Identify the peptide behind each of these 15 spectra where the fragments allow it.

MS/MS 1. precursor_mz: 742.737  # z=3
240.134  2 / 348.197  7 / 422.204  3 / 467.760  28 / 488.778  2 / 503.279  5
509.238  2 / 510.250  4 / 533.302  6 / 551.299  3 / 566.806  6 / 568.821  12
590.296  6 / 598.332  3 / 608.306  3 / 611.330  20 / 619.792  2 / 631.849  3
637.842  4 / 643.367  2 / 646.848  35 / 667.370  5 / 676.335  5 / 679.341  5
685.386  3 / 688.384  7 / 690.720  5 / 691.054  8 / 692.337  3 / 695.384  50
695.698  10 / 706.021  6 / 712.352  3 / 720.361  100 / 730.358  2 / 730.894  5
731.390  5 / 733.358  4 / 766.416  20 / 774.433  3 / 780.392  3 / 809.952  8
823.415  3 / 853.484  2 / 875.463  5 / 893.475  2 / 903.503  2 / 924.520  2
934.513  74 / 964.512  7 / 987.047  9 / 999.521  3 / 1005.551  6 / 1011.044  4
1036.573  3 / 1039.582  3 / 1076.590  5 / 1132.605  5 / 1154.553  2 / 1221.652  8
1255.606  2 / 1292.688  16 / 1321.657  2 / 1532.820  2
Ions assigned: 598.332 = y6+ | 695.384 = y7+ +P | 348.197 = y7++ | 766.416 = y8+ +A | 934.513 = y10+ +PA | 467.760 = y10++ | 1005.551 = y11+ +A | 503.279 = y11++ | 1076.590 = y12+ +A | 631.849 = y14++ +SV | 667.370 = y15++ +A | 774.433 = y17++ +TL | 809.952 = y18++ +A | 987.047 = y22++ | 690.720 = y23+++ +P | 422.204 = b4+ | 509.238 = b5+ +S | 608.306 = b6+ +V | 679.341 = b7+ +A | 780.392 = b8+ +T | 893.475 = b9+ +L | 964.512 = b10+ +A | 1221.652 = b13+ +SVA | 1292.688 = b14+ +A | 590.296 = b6-H2O+ | 875.463 = b9-H2O+ | 1132.605 = b12-H2O+ | 240.134 = internal AAP | 691.054 = y23+++ M+1
Ranked matches:
#1 [+27.9949]-QPPASVATLASVAAPAAPPASAPR, probability 0.85
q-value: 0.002
Observed mass: 2225.189 Da
Order not shown by the fragments: P3-A4, S11-V12, P15-A16, P19-R24

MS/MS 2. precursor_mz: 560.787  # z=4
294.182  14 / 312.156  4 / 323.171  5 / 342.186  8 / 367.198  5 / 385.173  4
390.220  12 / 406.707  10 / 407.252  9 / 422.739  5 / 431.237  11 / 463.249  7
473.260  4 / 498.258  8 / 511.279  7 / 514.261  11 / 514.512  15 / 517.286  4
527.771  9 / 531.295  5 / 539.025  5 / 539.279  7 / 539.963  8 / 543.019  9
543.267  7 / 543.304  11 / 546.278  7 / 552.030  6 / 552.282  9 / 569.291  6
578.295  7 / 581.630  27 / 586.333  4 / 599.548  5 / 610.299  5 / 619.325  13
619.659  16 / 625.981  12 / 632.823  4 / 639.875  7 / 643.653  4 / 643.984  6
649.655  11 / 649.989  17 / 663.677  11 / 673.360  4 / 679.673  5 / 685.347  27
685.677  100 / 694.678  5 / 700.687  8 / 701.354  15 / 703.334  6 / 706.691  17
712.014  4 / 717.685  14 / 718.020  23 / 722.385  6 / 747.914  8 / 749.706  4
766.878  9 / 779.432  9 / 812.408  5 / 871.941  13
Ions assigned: 294.182 = y2+ +FK | 722.385 = y6+ | 511.279 = y8++ +WL | 632.823 = y10++ +QD | 701.354 = y11++ +H | 766.878 = y12++ +M | 871.941 = y14++ +PI | 581.630 = y14+++ | 619.325 = y15+++ +L | 385.173 = b4+ | 498.258 = b5+ +L | 610.299 = b11++ | 703.334 = b12++ +W | 649.655 = b17+++ | 342.186 = internal PIM | 619.659 = y15+++ M+1 | 649.989 = b17+++ M+1
Ranked matches:
#1 S[-18.0106]VSELPIMHQDWLNGKEFK, probability 0.35
#2 SVS[-18.0106]ELPIMHQDWLNGKEFK, probability 0.35
#3 SVSE[-18.0106]LPIMHQDWLNGKEFK, probability 0.20
The fragments leave the site open.
Observed mass: 2239.119 Da

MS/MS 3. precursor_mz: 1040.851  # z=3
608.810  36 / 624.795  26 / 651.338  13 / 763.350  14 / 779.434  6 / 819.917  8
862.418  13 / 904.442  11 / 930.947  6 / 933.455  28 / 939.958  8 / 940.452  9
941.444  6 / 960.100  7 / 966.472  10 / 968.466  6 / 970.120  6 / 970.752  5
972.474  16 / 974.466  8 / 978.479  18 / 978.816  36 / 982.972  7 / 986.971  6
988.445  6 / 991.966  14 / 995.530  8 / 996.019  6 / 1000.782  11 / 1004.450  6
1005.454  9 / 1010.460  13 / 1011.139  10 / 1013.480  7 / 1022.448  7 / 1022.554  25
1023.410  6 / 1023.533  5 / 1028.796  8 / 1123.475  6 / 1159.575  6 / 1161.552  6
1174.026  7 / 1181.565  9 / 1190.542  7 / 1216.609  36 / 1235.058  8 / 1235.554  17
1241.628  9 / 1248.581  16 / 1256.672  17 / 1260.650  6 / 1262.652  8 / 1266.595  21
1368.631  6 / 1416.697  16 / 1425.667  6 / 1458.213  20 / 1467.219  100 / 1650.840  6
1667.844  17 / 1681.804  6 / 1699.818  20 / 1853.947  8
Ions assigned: 1004.450 = b9+ | 1216.609 = b11+ +LV | 608.810 = b11++ | 978.479 = b18++ | 1266.595 = b22++ | 1005.454 = b9+ M+1
Ranked matches:
#1 TGQHSSKFMLVLASNQPEQFDWAINDR via the M+1 peak, probability 0.25
Observed mass: 3119.531 Da (M+1 peak)

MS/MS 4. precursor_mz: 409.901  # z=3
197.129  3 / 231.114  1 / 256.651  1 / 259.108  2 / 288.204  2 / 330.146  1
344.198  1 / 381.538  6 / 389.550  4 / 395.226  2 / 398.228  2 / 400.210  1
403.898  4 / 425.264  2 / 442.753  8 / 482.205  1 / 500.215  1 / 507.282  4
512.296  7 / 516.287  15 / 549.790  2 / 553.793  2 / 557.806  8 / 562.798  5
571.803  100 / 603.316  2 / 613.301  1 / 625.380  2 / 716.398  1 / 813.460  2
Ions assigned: 288.204 = y2+ +LR | 425.264 = y3+ +H | 512.296 = y4+ +S | 256.651 = y4++ | 625.380 = y5+ +L | 813.460 = y7+ +ST | 442.753 = y8++ +A | 516.287 = y9++ +F | 557.806 = y10++ +T[-18.0106] | 197.129 = b2+ +LT[-18.0106] | 344.198 = b3+ +F | 603.316 = b6+ +AST | 716.398 = b7+ +L | 398.228 = y7-H2O++ | 507.282 = y9-H2O++ | 403.898 = precursor-H2O+++
Ranked matches:
#1 LT[-18.0106]FASTLSHLR, probability 0.90
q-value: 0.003
Observed mass: 1226.681 Da
Order not shown by the fragments: S5-T6, L10-R11

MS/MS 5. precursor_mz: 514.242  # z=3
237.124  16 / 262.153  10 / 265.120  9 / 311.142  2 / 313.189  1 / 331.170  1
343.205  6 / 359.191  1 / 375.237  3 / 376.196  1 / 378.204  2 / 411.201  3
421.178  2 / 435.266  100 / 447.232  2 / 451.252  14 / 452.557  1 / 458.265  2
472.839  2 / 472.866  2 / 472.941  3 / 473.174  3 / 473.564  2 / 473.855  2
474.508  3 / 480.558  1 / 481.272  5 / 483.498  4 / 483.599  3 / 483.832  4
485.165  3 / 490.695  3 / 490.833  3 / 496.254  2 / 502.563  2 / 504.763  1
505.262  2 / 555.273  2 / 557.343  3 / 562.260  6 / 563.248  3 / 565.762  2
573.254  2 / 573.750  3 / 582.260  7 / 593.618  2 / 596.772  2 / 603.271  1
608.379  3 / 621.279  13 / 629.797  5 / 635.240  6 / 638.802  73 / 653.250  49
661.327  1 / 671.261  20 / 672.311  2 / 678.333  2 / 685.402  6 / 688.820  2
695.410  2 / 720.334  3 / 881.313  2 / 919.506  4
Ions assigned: 411.201 = y4+ | 582.260 = y10++ | 638.802 = y11++ +L | 720.334 = y12++ +Y | 480.558 = y12+++ | 265.120 = b2+ +TY | 378.204 = b3+ +L | 565.762 = b9++ | 573.254 = y10-H2O++ | 573.750 = y10-NH3++ | 629.797 = y11-H2O++ | 237.124 = a2+
Ranked matches:
#1 TYLQQHEETPASH, probability 0.25
Observed mass: 1539.704 Da

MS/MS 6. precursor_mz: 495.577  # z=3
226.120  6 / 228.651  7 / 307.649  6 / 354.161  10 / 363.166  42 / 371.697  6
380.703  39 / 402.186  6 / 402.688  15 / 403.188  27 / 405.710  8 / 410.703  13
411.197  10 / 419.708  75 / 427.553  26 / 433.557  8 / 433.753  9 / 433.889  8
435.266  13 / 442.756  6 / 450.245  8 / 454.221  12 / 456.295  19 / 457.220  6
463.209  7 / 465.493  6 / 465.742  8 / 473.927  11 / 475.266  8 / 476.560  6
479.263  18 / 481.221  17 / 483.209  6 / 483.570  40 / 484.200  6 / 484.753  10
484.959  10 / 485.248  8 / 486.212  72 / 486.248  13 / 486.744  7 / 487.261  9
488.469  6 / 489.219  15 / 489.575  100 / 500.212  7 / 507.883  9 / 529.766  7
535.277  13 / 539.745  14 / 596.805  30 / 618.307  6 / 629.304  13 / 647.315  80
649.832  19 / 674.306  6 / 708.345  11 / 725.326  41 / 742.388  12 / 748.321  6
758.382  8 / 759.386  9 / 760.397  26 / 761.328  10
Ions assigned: none
Ranked matches: no peptide assigned
Observed mass: 1483.709 Da

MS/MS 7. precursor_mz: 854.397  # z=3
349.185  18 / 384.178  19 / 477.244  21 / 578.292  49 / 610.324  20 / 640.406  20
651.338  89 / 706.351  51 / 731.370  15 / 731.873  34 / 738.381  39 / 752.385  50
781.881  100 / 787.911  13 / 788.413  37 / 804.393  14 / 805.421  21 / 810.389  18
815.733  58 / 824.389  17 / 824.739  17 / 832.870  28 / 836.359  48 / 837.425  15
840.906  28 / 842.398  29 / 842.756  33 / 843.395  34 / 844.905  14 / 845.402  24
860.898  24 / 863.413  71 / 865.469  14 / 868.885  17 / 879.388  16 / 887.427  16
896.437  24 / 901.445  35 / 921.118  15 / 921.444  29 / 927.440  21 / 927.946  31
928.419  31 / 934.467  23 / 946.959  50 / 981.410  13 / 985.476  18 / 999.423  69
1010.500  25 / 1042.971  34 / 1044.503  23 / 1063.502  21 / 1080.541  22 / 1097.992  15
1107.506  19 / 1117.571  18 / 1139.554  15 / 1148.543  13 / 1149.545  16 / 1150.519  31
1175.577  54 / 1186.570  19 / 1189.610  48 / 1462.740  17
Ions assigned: 349.185 = y3+ +SSR | 477.244 = y4+ +Q | 578.292 = y5+ +T | 706.351 = y6+ +Q | 805.421 = y7+ +V | 934.467 = y8+ +E | 1063.502 = y9+ +E | 781.881 = y14++ | 863.413 = y15++ +Y | 927.440 = y16++ +Q | 836.359 = b8+ | 999.423 = b9+ +Y | 610.324 = b7-H3PO4+ | 738.381 = b8-H3PO4+ | 901.445 = b9-H3PO4+ | 981.410 = b9-H2O+ | 927.946 = y16++ M+1
Ranked matches:
#1 VS[+79.9663]PASSVQYPMSALEEVQTQSSR, probability 0.50
#2 VSPAS[+79.9663]SVQYPMSALEEVQTQSSR, probability 0.15
#3 VSPASS[+79.9663]VQYPMSALEEVQTQSSR, probability 0.10
The fragments leave the site open.
Observed mass: 2560.169 Da

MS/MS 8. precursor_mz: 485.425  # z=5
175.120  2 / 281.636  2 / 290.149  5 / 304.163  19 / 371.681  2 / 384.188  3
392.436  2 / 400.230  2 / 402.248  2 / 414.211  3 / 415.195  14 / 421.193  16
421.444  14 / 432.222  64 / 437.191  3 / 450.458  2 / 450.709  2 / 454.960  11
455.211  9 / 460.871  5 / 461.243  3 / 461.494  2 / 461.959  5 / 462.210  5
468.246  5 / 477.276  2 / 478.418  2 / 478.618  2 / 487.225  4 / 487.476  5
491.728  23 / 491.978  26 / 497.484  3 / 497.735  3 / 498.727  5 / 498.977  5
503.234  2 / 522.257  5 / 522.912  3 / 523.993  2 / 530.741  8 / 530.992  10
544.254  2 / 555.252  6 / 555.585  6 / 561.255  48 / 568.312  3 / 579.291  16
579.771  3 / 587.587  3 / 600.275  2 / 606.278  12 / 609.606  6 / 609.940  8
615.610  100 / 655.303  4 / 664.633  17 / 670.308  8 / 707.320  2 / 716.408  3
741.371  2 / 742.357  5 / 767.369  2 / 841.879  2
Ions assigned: 175.120 = y1+ +R | 304.163 = y2+ +E | 432.222 = y3+ +Q | 579.291 = y4+ +F | 290.149 = y4++ | 742.357 = y5+ +Y | 371.681 = y5++ | 460.871 = y10+++ | 587.587 = y13+++ +HNE | 421.193 = y16^5 +DLL | 437.191 = b3+ +[+27.9949]-HRD | 522.257 = b8++ | 579.771 = b9++ +D | 522.912 = b12+++ +RHD | 561.255 = b13+++ +D | 615.610 = b14+++ +Y | 664.633 = b15+++ +F | 707.320 = b16+++ +Q | 414.211 = y3-H2O+ | 415.195 = y3-NH3+ | 281.636 = y4-NH3++
Ranked matches:
#1 [+27.9949]-HRDLLHNEDRHDDYFQER, probability 0.45
Observed mass: 2422.089 Da

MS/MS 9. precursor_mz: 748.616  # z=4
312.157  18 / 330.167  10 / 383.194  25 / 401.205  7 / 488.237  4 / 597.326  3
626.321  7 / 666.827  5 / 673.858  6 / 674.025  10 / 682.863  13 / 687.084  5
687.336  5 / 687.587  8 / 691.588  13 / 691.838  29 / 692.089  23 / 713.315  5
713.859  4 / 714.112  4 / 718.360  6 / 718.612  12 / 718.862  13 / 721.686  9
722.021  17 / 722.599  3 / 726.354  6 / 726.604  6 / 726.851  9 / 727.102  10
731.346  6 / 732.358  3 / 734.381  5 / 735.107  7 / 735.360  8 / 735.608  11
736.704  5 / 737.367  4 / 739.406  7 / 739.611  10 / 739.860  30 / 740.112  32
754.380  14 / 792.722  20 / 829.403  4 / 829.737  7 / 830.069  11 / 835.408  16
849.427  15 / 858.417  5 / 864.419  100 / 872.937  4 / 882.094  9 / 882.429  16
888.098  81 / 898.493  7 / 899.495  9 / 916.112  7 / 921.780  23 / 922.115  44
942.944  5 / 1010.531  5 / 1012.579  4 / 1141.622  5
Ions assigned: 734.381 = y11++ | 849.427 = y13++ +TE | 754.380 = y18+++ | 792.722 = y19+++ +D | 835.408 = y20+++ +Q | 864.419 = y21+++ +S | 888.098 = y22+++ +A | 921.780 = y23+++ +T | 691.588 = y23++++ | 330.167 = b3+ +[+27.9949]-SLT | 401.205 = b4+ +A | 488.237 = b5+ +S | 312.157 = b3-H2O+ | 383.194 = b4-H2O+ | 713.315 = b7-H2O+ | 691.838 = y23++++ M+1 | 692.089 = y23++++ M+2 | 922.115 = y23+++ M+1
Ranked matches:
#1 [+27.9949]-SLTASQDPEHSLTEYIHHLEMIQQR, probability 0.35
Observed mass: 2990.435 Da

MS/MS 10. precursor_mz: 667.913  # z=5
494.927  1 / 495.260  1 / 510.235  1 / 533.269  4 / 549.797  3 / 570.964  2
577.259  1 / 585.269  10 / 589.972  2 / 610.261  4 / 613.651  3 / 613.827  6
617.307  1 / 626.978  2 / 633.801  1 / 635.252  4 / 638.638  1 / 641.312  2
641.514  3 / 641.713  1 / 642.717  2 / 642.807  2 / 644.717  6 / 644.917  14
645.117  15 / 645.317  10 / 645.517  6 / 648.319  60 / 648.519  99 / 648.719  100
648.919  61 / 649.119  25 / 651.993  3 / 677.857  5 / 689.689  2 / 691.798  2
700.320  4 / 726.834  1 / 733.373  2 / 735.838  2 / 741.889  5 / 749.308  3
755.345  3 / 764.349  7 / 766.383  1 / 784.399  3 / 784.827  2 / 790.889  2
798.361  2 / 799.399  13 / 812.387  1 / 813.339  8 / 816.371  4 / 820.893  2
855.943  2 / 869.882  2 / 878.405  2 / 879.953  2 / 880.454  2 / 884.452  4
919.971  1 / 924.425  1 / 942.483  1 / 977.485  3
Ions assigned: 942.483 = y7+ | 549.797 = y8++ +R | 613.827 = y9++ +Q | 677.857 = y10++ +Q | 741.889 = y11++ +Q | 494.927 = y11+++ | 799.399 = y12++ +D | 533.269 = y12+++ | 855.943 = y13++ +L | 570.964 = y13+++ | 884.452 = y14++ +G | 589.972 = y14+++ | 919.971 = y15++ +A | 613.651 = y15+++ | 977.485 = y16++ +D | 651.993 = y16+++ | 689.689 = y17+++ +L | 635.252 = b11++ | 691.798 = b12++ +L | 749.308 = b13++ +D | 784.827 = b14++ +A | 813.339 = b15++ +G | 869.882 = b16++ +L | 733.373 = y11-NH3++ | 790.889 = y12-NH3++ | 642.807 = b12-H3PO4++ | 700.320 = b13-H3PO4++ | 735.838 = b14-H3PO4++ | 764.349 = b15-H3PO4++ | 820.893 = b16-H3PO4++ | 878.405 = b17-H3PO4++ | 648.319 = precursor-H3PO4^5 | 495.260 = y11+++ M+1 | 648.519 = precursor-H3PO4^5 M+1 | 648.719 = precursor-H3PO4^5 M+2 | 648.919 = precursor-H3PO4^5 M+3
Ranked matches:
#1 SS[+79.9663]GRYHSADDILDAGLDQQQRPQYIHER, probability 0.45
#2 S[+79.9663]SGRYHSADDILDAGLDQQQRPQYIHER, probability 0.20
#3 SSGRYHS[+79.9663]ADDILDAGLDQQQRPQYIHER, probability 0.20
The fragments leave the site open.
Observed mass: 3334.529 Da

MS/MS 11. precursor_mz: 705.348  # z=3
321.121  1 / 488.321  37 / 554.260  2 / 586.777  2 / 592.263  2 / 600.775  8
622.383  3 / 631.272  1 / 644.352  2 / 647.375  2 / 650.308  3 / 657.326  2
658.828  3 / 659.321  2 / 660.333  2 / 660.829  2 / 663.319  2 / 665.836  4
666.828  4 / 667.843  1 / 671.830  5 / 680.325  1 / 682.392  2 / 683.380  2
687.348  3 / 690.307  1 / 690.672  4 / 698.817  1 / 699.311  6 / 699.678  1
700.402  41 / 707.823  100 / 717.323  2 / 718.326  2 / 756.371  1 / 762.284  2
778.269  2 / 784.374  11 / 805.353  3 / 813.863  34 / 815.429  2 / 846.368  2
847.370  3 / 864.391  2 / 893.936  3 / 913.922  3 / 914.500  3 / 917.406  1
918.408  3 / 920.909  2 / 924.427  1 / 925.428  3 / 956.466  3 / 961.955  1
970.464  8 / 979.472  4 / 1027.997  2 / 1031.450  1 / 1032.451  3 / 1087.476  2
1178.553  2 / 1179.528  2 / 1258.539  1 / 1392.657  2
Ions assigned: 488.321 = y4+ | 700.402 = y6+ +PD | 815.429 = y7+ +D | 914.500 = y8+ +V | 665.836 = y12++ | 893.936 = y17++ | 979.472 = y19++ +GN | 784.374 = b8+ | 600.775 = b12++ | 650.308 = b13++ +V | 707.823 = b14++ +D | 813.863 = b16++ +PD | 864.391 = b17++ +T | 913.922 = b18++ +V | 970.464 = b19++ +L | 682.392 = y6-H2O+ | 683.380 = y6-NH3+ | 657.326 = y12-NH3++ | 592.263 = b12-NH3++ | 698.817 = b14-H2O++ | 699.311 = b14-NH3++ | 805.353 = b16-NH3++ | 961.955 = b19-NH3++ | 699.678 = precursor-NH3+++ | 554.260 = internal PASSNP | 631.272 = internal PPAE[+21.9819]VD
Ranked matches:
#1 RGNPASSNPPAEVDPDTVLR + a sodium ion in place of a proton (+21.982 Da) (site open), probability 0.90
Observed mass: 2113.022 Da

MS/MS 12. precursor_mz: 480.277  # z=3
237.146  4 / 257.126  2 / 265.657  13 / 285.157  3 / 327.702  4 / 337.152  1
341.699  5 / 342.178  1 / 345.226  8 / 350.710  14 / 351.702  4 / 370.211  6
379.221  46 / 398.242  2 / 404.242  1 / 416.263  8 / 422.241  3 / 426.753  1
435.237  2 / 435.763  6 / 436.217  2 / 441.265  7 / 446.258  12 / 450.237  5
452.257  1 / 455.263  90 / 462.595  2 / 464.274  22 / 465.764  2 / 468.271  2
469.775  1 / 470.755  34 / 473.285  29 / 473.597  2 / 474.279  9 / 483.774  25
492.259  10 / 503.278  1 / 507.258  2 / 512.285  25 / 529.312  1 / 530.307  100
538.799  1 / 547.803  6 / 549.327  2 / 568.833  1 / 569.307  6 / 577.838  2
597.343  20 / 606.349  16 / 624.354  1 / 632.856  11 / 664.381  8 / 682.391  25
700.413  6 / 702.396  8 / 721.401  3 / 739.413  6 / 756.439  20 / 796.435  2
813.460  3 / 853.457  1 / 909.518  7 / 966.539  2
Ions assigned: 416.263 = y3+ +QLR | 473.285 = y4+ +G | 237.146 = y4++ | 464.274 = y8++ | 577.838 = y11++ +LGG | 606.349 = y12++ +G | 285.157 = b4+ | 398.242 = b5+ +L | 455.263 = b6+ +G | 512.285 = b7+ +G | 966.539 = b11+ | 483.774 = b11++ | 632.856 = b14++ +GQL | 568.833 = y11-H2O++ | 597.343 = y12-H2O++ | 503.278 = b12-H2O++ | 474.279 = precursor-H2O+++
Ranked matches:
#1 LGGGLGGKKES[-18.0106]GQLR, probability 0.55
#2 LGGGLGGKKE[-18.0106]SGQLR, probability 0.30
The fragments leave the site open.
Observed mass: 1437.809 Da

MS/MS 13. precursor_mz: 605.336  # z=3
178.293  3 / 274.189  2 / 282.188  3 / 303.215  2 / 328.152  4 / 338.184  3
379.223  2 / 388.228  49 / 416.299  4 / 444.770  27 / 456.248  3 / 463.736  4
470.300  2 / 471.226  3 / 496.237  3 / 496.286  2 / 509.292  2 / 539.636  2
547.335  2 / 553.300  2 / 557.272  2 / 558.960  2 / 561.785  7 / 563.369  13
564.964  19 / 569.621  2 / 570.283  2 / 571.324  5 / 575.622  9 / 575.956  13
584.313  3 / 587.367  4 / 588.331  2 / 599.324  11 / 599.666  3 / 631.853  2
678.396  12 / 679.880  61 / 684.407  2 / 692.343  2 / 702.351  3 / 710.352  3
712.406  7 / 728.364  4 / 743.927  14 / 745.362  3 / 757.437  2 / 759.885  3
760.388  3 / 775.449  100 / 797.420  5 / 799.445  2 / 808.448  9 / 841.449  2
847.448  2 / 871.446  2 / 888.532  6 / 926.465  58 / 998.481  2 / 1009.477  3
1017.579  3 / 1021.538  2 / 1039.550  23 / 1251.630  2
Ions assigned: 303.215 = y2+ +KR | 416.299 = y3+ +I | 563.369 = y4+ +F | 282.188 = y4++ | 678.396 = y5+ +D | 775.449 = y6+ +P | 388.228 = y6++ | 888.532 = y7+ +L | 444.770 = y7++ | 1017.579 = y8+ +E | 509.292 = y8++ | 679.880 = y11++ +PPF | 743.927 = y12++ +K | 496.286 = y12+++ | 808.448 = y13++ +E | 328.152 = b3+ +[+27.9949]-GIE | 456.248 = b4+ +K | 553.300 = b5+ +P | 797.420 = b7+ +PF | 926.465 = b8+ +E | 463.736 = b8++ | 1039.550 = b9+ +L | 1251.630 = b11+ +PD | 757.437 = y6-H2O+ | 379.223 = y6-H2O++ | 799.445 = y13-H2O++ | 1021.538 = b9-H2O+ | 599.666 = precursor-NH3+++ | 471.226 = internal PPFE | 584.313 = internal PPFEL
Ranked matches:
#1 [+27.9949]-GIEKPPFELPDFIKR, probability 0.75
Observed mass: 1812.986 Da

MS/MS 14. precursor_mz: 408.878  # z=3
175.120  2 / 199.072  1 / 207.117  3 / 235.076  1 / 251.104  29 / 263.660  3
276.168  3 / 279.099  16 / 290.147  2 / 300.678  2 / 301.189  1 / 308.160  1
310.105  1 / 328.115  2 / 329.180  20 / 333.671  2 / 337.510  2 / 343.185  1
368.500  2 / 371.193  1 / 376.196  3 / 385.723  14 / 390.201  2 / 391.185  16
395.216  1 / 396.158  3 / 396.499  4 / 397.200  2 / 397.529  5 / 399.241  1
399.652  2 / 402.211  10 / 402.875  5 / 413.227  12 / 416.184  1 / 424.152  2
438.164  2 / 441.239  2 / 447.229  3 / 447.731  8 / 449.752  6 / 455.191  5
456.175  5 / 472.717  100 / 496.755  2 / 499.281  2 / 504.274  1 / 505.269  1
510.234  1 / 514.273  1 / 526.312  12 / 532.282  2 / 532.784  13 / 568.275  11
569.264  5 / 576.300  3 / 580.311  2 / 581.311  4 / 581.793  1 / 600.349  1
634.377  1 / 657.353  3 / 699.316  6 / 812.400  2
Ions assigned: 175.120 = y1+ +R | 276.168 = y2+ +T | 413.227 = y3+ +H | 207.117 = y3++ | 526.312 = y4+ +I | 263.660 = y4++ | 657.353 = y5+ +M | 329.180 = y5++ | 385.723 = y6++ +L | 449.752 = y7++ +Q | 505.269 = y8++ +E[-18.0106] | 455.191 = b4+ | 568.275 = b5+ +L | 699.316 = b6+ +M | 812.400 = b7+ +I | 395.216 = y3-H2O+ | 441.239 = y7-NH3++ | 496.755 = y8-NH3++ | 199.072 = b2-NH3+ | 310.105 = b3-NH3+ | 438.164 = b4-NH3+ | 402.875 = precursor-H2O+++
Ranked matches:
#1 QSE[-18.0106]QLMIHTR, probability 0.65
#2 QS[-18.0106]EQLMIHTR, probability 0.20
The fragments leave the site open.
Observed mass: 1223.612 Da

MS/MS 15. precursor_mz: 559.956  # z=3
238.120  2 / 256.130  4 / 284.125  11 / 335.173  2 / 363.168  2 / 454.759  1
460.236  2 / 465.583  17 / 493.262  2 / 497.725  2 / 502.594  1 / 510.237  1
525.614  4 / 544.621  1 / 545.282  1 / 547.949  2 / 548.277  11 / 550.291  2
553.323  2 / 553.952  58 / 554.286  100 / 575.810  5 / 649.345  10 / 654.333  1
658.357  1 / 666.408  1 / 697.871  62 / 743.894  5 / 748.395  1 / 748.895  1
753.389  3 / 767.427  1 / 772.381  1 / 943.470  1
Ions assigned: 553.323 = y4+ | 666.408 = y5+ +L | 454.759 = y7++ +NQ | 575.810 = y9++ +NQ | 649.345 = y10++ +F | 697.871 = y11++ +P | 465.583 = y11+++ | 748.395 = y12++ +T | 284.125 = b3+ +[+27.9949]-GPT | 363.168 = b4-H2O+ | 510.237 = b5-H2O+ | 256.130 = a3+ | 553.952 = precursor-H2O+++ | 554.286 = precursor-H2O+++ M+1 | 748.895 = y12++ M+1
Ranked matches:
#1 [+27.9949]-GPTPFNQNQLHQLR, probability 0.85
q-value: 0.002
Observed mass: 1676.846 Da
Order not shown by the fragments: G1-P2, N6-Q7, N8-Q9, H11-R14

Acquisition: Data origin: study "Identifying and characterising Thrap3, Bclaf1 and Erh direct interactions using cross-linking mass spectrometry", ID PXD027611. Sample organism: Mus musculus. Conditions of this sample: strain: mouse embryonic stem cells; material: nuclear extract; treatment: DSSO cross-linking; extract: anti-ARID1A immunoprecipitation, high-pH reversed-phase fractionated. Proteolysis: trypsin. MS instrument: Orbitrap Fusion Lumos | fragmentation: CID.